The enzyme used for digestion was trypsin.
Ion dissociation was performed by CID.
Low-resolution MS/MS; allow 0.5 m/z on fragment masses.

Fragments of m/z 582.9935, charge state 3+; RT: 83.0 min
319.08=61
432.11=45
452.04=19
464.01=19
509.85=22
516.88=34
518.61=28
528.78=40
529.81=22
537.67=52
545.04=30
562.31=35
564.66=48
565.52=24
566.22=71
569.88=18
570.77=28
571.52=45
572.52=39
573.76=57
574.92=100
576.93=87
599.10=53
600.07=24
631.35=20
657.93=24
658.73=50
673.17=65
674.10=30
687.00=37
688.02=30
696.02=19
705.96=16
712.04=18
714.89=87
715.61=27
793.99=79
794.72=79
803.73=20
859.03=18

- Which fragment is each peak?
  * 319.08 = y3
* 432.11 = y4
* 673.17 = y6
* 518.61 = y9 2+
* 574.92 = y10 2+
* 631.35 = y11 2+
* 696.02 = y12 2+
* 599.10 = b6
* 464.01 = b9 2+
* 537.67 = b10 2+
* 658.73 = b12 2+
* 714.89 = b13 2+
* 528.78 = b10-H2O 2+
* 705.96 = b13-H2O 2+
* 576.93 = parent-H2O 3+
* 600.07 = b6 isotope
* 674.10 = y6 isotope

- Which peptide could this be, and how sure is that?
  AADVEILNTFQLLTAK
Probability correct: 0.99

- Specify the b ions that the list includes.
  b6, b9, b10, b12 and b13.

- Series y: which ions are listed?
  y3, y4, y6, y9, y10, y11 and y12.

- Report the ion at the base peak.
  Peak m/z 574.92 -> y10 2+: the last 10 residues (LNTFQLLTAK), charge 2+.

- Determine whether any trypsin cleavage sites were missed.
  Count: 0.